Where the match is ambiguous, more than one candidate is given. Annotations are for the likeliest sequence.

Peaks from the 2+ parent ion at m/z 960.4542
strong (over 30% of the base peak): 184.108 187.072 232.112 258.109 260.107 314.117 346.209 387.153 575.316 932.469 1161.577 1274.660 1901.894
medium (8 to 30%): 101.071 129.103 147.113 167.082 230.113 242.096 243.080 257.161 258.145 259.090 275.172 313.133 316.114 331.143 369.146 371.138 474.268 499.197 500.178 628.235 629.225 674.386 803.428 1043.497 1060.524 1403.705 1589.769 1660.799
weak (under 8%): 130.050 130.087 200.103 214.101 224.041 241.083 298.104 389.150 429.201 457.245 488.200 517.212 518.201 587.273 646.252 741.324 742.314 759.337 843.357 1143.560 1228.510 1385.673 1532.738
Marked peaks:
147.11 → y(1)
275.17 → y(2)
346.21 → y(3)
474.27 → y(4)
575.32 → y(5)
674.39 → y(6)
803.43 → y(7)
932.47 → y(8)
1060.52 → y(9)
1161.58 → y(10)
1274.66 → y(11)
1403.71 → y(12)
1532.74 → y(13)
1589.77 → y(14)
1660.80 → y(15)
260.11 → b(2)
331.14 → b(3)
517.21 → b(5)
646.25 → b(6)
759.34 → b(7)
129.10 → y(1)-18
130.09 → y(1)-17
257.16 → y(2)-18
258.15 → y(2)-17
457.25 → y(4)-17
1043.50 → y(9)-17
1143.56 → y(10)-18
242.10 → b(2)-18
243.08 → b(2)-17
313.13 → b(3)-18
314.12 → b(3)-17
371.14 → b(4)-17
499.20 → b(5)-18
500.18 → b(5)-17
628.24 → b(6)-18
629.23 → b(6)-17
741.32 → b(7)-18
742.31 → b(7)-17
843.36 → b(8)-17
1228.51 → b(11)-18
101.07 → a(1)
232.11 → a(2)
187.07 → int. GE
200.10 → int. QA
230.11 → int. TQ
258.11 → int. QE
298.10 → int. GEE-18
316.11 → int. GEE
387.15 → int. QEE
389.15 → int. MAGE
429.20 → int. GEEI
488.20 → int. TQEE
Call: QMAGEEITQEEVTQAQK - 99%
Mods: none
Monoisotopic mass: 1918.8942 Da
Error: -0.2 ppm
Bond coverage: 15 of 16
Protein match: UPF0342 protein YheA (yheA, O07542)
Species: Bacillus subtilis
Order not shown by the fragments: Q1-M2

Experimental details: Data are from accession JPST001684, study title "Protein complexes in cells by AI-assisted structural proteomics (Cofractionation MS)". The sample derives from Bacillus subtilis subsp. subtilis str. 168. Conditions of this sample: strain: 168. The protease used was trypsin. Acquisition was done on Q Exactive.